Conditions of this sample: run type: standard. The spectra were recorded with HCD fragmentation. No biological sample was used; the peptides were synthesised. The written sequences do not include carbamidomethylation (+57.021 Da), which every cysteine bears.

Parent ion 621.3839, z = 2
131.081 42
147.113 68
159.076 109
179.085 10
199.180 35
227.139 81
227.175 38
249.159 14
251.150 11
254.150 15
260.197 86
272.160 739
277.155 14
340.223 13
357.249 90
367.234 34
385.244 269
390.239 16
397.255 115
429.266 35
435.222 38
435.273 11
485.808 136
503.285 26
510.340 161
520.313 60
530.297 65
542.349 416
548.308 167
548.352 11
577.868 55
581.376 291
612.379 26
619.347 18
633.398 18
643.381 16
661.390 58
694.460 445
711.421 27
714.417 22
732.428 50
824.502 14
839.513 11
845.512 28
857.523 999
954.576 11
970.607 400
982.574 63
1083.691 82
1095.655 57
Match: SALLYIALHLK (0.99)
Modified residues: none; Theoretical neutral mass: 1240.7543 Da; Mass error: -0.9 ppm; Explained intensity: 96%; Measured neutral mass: 1240.753 Da; Residues the ladder does not order: none
Peak identities: 131.081 a(2), 147.113 y(1), 159.076 b(2), 199.180 internal LL-28, 227.175 internal LL, 249.159 internal LY-28, 251.150 internal LH, 254.150 b(3)-18, 260.197 y(2), 272.160 b(3), 277.155 internal LY, 357.249 a(4), 367.234 b(4)-18, 385.244 b(4), 390.239 internal LLY, 397.255 y(3), 429.266 y(7)(2+), 435.273 internal IALH, 485.808 y(8)(2+), 510.340 y(4), 520.313 a(5), 530.297 b(5)-18, 542.349 y(9)(2+), 548.308 b(5), 577.868 y(10)(2+), 581.376 y(5), 612.379 parent-18(2+), 633.398 a(6), 643.381 b(6)-18, 661.390 b(6), 694.460 y(6), 714.417 b(7)-18, 732.428 b(7), 845.512 b(8), 857.523 y(7), 954.576 a(9), 970.607 y(8), 982.574 b(9), 1083.691 y(9), 1095.655 b(10)